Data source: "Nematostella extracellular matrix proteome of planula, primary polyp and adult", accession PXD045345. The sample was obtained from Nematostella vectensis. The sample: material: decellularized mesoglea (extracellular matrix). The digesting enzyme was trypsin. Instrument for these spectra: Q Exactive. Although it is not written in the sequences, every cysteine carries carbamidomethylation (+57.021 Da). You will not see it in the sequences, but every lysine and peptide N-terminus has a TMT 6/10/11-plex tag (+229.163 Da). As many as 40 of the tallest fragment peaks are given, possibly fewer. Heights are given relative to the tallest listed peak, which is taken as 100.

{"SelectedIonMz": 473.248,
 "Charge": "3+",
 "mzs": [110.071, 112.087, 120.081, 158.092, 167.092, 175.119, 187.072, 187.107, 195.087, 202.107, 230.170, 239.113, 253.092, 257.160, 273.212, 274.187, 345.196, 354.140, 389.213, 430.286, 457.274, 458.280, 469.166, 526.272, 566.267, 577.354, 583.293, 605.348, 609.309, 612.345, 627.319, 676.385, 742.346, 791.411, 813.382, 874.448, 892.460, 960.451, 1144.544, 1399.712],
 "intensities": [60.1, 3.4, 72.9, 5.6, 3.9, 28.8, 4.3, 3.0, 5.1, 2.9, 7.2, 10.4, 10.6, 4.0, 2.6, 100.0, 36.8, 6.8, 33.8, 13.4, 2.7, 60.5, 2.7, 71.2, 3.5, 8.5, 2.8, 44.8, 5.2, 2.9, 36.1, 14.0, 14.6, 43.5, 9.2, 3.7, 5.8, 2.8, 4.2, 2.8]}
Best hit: DLFADTHDVR
Assignment confidence: 0.99
Lower-ranked matches: none in contention
PTMs: only the fixed ones | Formula: C59[13C]4H97N16[15N]O20 | Monoisotopic mass: 1416.7200 Da | Matched intensity: 96% | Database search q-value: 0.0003 | Source protein: AAA+ ATPase domain-containing protein (NEMVEDRAFT_v1g175144, A7SWW2) | Position in protein: 1775-1784 | Species: Nematostella vectensis | Precursor neutral mass: 1416.722 Da
Matched peaks: 175.119 is y(1) | 274.187 is y(2) | 389.213 is y(3) | 526.272 is y(4) | 627.319 is y(5) | 742.346 is y(6) | 813.382 is y(7) | 960.451 is y(8) | 345.196 is b(1) | 458.280 is b(2) | 605.348 is b(3) | 676.385 is b(4) | 791.411 is b(5) | 892.460 is b(6) | 1144.544 is b(8) | 158.092 is y(1)-NH3 | 257.160 is y(2)-NH3 | 609.309 is y(5)-H2O | 874.448 is b(6)-H2O | 430.286 is a(2) | 577.354 is a(3) | 187.072 is int(AD) | 239.113 is int(TH) | 253.092 is int(HD) | 354.140 is int(DTH) | 469.166 is int(DTHD) | 110.071 is imm(H) | 112.087 is imm(R-NH3) | 120.081 is imm(F) | 230.170 is intact tag